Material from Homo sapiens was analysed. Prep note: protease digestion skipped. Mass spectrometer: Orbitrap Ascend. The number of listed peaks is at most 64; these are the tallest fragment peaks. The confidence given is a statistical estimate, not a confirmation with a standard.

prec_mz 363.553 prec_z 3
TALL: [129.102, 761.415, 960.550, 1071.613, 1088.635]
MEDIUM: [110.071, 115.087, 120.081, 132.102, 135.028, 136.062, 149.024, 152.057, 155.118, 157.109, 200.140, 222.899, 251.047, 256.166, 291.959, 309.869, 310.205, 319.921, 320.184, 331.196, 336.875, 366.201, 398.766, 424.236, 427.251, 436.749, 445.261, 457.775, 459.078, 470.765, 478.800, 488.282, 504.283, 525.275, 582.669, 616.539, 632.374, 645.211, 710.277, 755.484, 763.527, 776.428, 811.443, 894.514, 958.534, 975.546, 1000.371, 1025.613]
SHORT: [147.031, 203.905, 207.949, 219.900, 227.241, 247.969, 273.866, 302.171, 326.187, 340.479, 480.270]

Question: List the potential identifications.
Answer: KAKEKRESL 99%

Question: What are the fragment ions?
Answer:
y1 132.102
b2 200.140
b7-NH3++ 427.251
y7-NH3++ 436.749
y7++ 445.261
b8-NH3++ 470.765
y4 504.283
y5 632.374
y6 761.415
y8 960.550